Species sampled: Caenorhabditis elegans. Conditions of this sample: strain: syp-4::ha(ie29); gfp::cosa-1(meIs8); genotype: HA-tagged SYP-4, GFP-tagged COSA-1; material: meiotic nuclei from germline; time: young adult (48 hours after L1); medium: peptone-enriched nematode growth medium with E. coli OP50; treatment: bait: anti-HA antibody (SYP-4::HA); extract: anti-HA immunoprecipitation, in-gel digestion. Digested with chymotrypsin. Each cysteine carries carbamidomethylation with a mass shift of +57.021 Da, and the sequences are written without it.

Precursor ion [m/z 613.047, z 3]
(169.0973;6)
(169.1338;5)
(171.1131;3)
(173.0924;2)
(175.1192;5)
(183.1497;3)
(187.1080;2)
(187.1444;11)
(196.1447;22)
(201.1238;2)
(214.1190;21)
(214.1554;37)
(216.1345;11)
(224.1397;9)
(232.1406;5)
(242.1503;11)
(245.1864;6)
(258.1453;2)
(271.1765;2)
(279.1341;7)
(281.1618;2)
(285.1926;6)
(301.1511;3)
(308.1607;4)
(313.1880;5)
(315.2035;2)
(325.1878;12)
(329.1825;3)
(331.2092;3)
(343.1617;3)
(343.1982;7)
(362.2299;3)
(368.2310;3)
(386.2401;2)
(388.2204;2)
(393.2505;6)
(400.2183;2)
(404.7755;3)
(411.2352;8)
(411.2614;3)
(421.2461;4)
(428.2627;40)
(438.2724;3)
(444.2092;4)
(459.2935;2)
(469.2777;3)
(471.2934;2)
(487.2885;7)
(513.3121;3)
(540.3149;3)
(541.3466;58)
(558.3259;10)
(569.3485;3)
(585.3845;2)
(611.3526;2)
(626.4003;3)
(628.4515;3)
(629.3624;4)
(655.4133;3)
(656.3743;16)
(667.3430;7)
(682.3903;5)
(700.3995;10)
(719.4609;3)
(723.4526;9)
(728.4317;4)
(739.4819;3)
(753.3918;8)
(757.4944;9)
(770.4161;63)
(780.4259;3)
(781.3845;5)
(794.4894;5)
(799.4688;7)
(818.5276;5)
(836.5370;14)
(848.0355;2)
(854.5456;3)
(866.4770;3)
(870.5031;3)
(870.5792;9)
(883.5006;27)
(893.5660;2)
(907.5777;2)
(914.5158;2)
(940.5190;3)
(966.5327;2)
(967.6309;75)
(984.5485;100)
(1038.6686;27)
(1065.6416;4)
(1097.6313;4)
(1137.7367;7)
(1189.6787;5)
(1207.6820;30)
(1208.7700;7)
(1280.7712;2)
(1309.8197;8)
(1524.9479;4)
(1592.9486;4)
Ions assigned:
y2: 245.19
y3^2: 187.14
y5: 628.45
y6: 757.49
y7: 870.58
y8: 967.63
y9: 1038.67
y10: 1137.74
y11: 1208.77
y12: 1309.82
y12^2: 655.41
y13^2: 719.46
y14: 1524.95
y16^2: 848.04
b3: 214.12
b4: 313.19
b5: 400.22
b7: 629.36
b8: 700.40
b9: 799.47
b10: 870.50
b16: 1592.95
y6-18: 739.48
b7-18: 611.35
b8-18: 682.39
a4: 285.19
AAV internal: 242.15
AVS internal: 258.15
VSK internal: 315.20
AAVS internal: 329.18
TAVA internal: 343.20
AVSK internal: 386.24
SKTA internal: 388.22
ERVK internal: 513.31
PIERVK internal: 723.45
Peptide matches:
#1 AAAVSKTAVAPIERVKLL 0.99
Share of listed intensity explained: 31%; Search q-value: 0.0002; Measured neutral mass: 1836.119 Da; Specificity: one end was not made by the enzyme